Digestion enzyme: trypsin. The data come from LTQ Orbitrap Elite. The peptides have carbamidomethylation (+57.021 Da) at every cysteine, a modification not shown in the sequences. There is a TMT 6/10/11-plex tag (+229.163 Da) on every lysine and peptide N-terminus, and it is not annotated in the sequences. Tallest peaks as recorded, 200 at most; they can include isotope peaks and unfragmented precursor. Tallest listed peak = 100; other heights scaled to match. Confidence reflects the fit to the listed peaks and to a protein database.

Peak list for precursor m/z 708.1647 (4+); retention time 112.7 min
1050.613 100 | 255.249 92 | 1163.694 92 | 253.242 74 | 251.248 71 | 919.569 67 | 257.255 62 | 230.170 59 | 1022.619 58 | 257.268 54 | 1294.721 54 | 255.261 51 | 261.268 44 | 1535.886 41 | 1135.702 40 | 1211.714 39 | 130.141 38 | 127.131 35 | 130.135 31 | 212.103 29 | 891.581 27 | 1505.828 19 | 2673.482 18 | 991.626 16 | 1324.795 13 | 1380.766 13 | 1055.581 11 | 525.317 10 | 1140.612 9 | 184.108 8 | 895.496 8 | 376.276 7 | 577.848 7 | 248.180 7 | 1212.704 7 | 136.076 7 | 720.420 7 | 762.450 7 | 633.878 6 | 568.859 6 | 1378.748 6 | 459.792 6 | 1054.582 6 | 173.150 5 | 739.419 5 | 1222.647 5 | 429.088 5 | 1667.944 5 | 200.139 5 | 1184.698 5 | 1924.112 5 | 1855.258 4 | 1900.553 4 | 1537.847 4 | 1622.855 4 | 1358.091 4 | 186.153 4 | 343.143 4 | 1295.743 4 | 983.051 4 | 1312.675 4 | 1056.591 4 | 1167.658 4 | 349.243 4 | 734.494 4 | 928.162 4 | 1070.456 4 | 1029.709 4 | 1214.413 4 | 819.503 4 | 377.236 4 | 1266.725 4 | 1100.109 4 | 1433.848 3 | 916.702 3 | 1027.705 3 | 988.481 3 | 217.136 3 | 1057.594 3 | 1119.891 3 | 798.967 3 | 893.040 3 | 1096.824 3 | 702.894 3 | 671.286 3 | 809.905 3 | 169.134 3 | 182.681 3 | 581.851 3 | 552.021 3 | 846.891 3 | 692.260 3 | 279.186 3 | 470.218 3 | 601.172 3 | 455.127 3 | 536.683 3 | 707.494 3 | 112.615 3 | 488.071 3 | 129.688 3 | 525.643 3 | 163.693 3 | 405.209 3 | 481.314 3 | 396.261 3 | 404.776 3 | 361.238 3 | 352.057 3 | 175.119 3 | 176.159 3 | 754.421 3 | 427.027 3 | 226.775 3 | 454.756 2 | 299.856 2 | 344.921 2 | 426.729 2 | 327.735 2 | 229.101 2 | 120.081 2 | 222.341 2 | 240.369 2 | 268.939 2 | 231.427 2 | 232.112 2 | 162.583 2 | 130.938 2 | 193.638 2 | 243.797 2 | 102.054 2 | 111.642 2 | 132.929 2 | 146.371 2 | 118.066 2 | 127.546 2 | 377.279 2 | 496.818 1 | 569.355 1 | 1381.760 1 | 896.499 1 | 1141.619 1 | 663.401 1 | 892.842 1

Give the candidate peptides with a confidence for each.
FKGQMLMPNIGYGSNKK
Posterior probability: 0.99

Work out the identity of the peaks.
Imm-F	120.081
reporter	127.131
reporter	130.135
reporter	130.141
Imm-Y	136.076
intact tag	230.170
internal MPN	343.143
a1	349.243
y1	376.276
b1	377.236
y1 iso1	377.279
b3(2+)	396.261
y6(2+)	577.848
b2	734.494
a4	891.581
b4	919.569
y5	991.626
a5	1022.619
b5	1050.613
a6	1135.702
b6	1163.694
y7	1211.714
y8	1324.795
b9	1505.828
y10	1535.886

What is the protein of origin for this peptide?
60S ribosomal protein L32 (A0A3Q2CX18), residues 49 to 65.

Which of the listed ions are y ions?
y1, y5, y6, y7, y8 and y10.

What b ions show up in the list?
b1, b2, b3, b4, b5, b6 and b9.